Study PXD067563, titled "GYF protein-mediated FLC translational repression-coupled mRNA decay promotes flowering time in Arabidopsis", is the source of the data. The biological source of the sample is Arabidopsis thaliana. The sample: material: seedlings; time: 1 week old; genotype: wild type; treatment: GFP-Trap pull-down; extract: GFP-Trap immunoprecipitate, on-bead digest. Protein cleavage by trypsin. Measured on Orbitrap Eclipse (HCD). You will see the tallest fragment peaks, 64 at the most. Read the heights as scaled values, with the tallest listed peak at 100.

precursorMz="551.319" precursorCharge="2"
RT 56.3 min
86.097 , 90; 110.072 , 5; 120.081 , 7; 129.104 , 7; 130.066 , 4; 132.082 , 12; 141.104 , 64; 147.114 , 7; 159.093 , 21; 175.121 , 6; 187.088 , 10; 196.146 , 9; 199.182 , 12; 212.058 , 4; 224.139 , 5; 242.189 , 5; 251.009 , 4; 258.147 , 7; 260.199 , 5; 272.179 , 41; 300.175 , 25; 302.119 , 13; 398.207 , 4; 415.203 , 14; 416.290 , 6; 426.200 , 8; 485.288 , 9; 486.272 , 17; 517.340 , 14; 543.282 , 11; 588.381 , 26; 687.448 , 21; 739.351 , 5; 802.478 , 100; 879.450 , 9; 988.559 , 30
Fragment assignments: 86.097 -> imm. L/I, 129.104 -> y1-18, 147.114 -> y1, 159.093 -> imm. W, 242.189 -> y2-18, 258.147 -> internal-TGV, 260.199 -> y2, 272.179 -> a2, 300.175 -> b2, 302.119 -> internal-WD, 415.203 -> b3, 416.290 -> y4, 486.272 -> y9-17(2+), 517.340 -> y5, 588.381 -> y6, 687.448 -> y7, 802.478 -> y8, 988.559 -> y9
Candidate peptides:
#1 IWDVATGVLK, probability 0.99
Modifications: none
Monoisotopic mass: 1100.6230 Da
Bond coverage: 8 of 9
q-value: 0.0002
Precursor neutral mass: 1100.623 Da
Residues the ladder does not order: G7-V8